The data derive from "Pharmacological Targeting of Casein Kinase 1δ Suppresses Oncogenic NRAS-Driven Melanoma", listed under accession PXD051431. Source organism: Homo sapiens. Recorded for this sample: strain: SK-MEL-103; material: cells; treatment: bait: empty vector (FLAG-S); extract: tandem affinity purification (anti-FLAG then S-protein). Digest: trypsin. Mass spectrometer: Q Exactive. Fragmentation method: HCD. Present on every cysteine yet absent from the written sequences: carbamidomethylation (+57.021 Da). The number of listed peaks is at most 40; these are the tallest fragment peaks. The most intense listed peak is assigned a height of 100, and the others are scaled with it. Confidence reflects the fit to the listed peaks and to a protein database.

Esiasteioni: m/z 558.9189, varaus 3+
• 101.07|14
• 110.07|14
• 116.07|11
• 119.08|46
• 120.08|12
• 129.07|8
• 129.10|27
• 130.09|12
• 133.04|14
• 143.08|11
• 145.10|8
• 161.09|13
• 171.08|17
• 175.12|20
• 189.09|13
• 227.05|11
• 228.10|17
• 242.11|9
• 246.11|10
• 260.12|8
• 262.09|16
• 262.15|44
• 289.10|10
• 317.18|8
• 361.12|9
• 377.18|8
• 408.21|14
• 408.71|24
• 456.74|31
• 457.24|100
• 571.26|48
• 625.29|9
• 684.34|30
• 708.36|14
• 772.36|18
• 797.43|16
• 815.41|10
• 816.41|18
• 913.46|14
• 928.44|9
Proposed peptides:
#1 TCAECQQLIGHDSR: 0.99
Theoretical neutral mass: 1673.7250 Da | Mass error: +5.9 ppm | Species: Homo sapiens | Precursor neutral mass: 1673.735 Da | Cleavage: one end was not made by the enzyme | Order not shown by the fragments: T1-C2, A3-Q7, G10-H11
Fragment annotation: 175.12 = y_1 | 262.15 = y_2 | 377.18 = y_3 | 571.26 = y_5 | 684.34 = y_6 | 797.43 = y_7 | 262.09 = b_2 | 361.12 = internal CAE | 101.07 = Imm-Q | 110.07 = Imm-H | 133.04 = Imm-C(cam)